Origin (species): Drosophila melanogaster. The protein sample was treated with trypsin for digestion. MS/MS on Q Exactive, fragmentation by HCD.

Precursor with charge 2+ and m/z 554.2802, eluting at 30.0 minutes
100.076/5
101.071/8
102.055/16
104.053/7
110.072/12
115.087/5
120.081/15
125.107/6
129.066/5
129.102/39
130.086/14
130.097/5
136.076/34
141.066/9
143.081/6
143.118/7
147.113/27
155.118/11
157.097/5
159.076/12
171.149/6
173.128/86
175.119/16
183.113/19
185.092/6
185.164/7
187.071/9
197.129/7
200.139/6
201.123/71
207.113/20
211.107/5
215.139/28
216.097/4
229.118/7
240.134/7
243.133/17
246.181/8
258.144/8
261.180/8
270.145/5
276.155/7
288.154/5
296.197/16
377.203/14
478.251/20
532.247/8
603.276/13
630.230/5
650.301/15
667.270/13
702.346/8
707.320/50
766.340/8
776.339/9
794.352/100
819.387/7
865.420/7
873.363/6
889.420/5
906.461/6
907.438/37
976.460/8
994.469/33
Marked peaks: 147.113 = y1 +K, 276.155 = y2 +E, 377.203 = y3 +T, 478.251 = y4 +T, 650.301 = y6 +GD, 707.320 = y7 +G, 794.352 = y8 +S, 907.438 = y9 +L, 994.469 = y10 +S, 201.123 = b2 +LS, 129.102 = y1-18, 130.086 = y1-17, 258.144 = y2-18, 776.339 = y8-18, 889.420 = y9-18, 976.460 = y10-18, 183.113 = b2-18, 296.197 = b3-18, 173.128 = a2, 270.145 = SLS-18 internal, 288.154 = SLS internal, 102.055 = immonium E
Possible peptides:
1. LSLSGGDTTEK	0.99
Mods: none | Theoretical neutral mass: 1106.5455 Da | Bond coverage: 9 of 10 | Residues whose order the peaks leave open: G6-D7